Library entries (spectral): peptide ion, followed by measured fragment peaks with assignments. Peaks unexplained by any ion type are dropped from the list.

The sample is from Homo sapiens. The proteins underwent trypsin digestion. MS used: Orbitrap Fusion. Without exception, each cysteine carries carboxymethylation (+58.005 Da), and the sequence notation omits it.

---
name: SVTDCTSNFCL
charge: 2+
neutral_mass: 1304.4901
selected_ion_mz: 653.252
mz: [120.080,132.101,159.112,187.107,202.083,234.123,262.119,275.105,281.095,288.155,293.116,309.090,349.151,378.099,385.170,403.181,440.184,450.196,546.187,647.236,848.309,849.299,866.320,995.378,1013.386]
y: [0.69,0.61,1.00,0.50,0.12,0.09,0.09,0.87,0.20,0.09,0.69,0.20,0.13,0.10,0.09,0.11,0.11,0.09,0.09,0.11,0.18,0.10,0.18,0.20,0.48]
annotation: ["imm. F","y1","a2","b2","int(SN)","int(NF-28)","int(NF)","y2-18","int(FC-28)","b3","y2","int(FC)","int(SNF)","int(TDC)","b4-18","b4","y3","int(TSNF)","b5-18","b6-18","b8-18","b8-17","b8","b9-18","b9"]
Conf.: 0.99

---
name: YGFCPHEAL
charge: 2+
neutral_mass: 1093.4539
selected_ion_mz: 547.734
mz: [120.080,132.101,136.075,193.096,221.091,235.117,267.108,364.161,368.160,469.238,566.292,727.309,874.377,931.395]
y: [0.38,0.09,1.00,0.11,0.25,0.12,0.05,0.10,0.07,0.17,0.34,0.16,0.12,0.37]
annotation: ["imm. F","y1","imm. Y","a2","b2","int(PH)","int(HE)","y6^2","b3","y4","y5","y6","y7","y8"]
Conf.: 0.99

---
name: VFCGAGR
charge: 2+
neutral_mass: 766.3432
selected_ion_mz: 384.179
mz: [101.071,112.086,120.080,129.065,158.092,175.118,215.113,219.043,219.148,232.140,247.143,281.095,286.150,290.080,303.176,309.089,343.170,360.198,366.109,504.187,521.212,668.279]
y: [0.05,0.02,0.63,0.04,0.05,0.11,0.06,0.04,0.54,0.04,0.09,0.07,0.02,0.03,0.04,0.02,0.02,0.26,0.02,0.06,1.00,0.33]
annotation: ["int(GA-28)","imm. R-17","imm. F","int(GA)","y1-17","y1","y2-17","int(CG)","a2","y2","b2","int(FC-28)","y3-17","int(CGA)","y3","int(FC)","y4-17","y4","int(FCG)","y5-17","y5","y6"]
Conf.: 0.99